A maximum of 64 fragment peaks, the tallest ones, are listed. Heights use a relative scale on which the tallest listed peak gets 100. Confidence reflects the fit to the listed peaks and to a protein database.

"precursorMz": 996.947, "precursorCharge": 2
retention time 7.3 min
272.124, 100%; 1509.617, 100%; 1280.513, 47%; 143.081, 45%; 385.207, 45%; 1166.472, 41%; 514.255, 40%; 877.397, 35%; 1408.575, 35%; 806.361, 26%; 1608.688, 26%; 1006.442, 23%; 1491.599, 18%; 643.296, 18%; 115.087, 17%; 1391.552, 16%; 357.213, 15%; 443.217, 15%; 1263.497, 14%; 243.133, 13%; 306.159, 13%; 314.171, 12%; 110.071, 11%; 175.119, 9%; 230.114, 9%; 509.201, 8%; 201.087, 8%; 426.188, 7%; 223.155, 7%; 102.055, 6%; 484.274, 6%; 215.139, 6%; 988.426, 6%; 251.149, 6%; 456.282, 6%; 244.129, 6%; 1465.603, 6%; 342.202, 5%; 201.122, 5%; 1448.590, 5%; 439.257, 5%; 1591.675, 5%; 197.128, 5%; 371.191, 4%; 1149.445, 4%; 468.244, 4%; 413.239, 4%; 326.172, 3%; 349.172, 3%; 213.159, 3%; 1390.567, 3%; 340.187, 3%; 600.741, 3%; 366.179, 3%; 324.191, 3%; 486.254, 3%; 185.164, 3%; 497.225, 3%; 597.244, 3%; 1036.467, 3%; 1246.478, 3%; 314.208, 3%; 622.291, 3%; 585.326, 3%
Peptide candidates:
* AAELVTQNC[+57.0215]EAYEAHMR: 99%
Theoretical neutral mass: 1991.8829 Da; Intensity explained: 91%; Bond coverage: 15 of 16; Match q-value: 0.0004; Precursor neutral mass: 1991.879 Da
Peak assignments:
102.055: E immonium
110.071: H immonium
115.087: a2+
143.081: b2+
175.119: y1+
185.164: internal LV-CO
201.087: internal AE
201.122: internal VT
213.159: internal LV
215.139: internal EL-CO
230.114: internal TQ
243.133: internal EL
244.129: a3+
272.124: b3+
306.159: y2+
314.171: internal AEL
314.208: internal LVT
324.191: internal ELV-H2O
342.202: internal ELV
357.213: a4+
385.207: b4+
413.239: internal AELV
426.188: y3-NH3+
443.217: y3+
456.282: a5+
484.274: b5+
497.225: y4-NH3+
514.255: y4+
585.326: b6+
643.296: y5+
806.361: y6+
877.397: y7+
988.426: precursor-NH3++
1006.442: y8+
1149.445: y9-NH3+
1166.472: y9+
1263.497: y10-NH3+
1280.513: y10+
1390.567: y11-H2O+
1391.552: y11-NH3+
1408.575: y11+
1491.599: y12-H2O+
1509.617: y12+
1591.675: y13-NH3+
1608.688: y13+

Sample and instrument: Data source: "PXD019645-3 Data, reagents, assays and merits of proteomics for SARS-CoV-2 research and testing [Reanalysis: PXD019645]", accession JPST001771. Sample details: material: cells. Protein cleavage by trypsin. The instrument in this experiment was Orbitrap Fusion Lumos.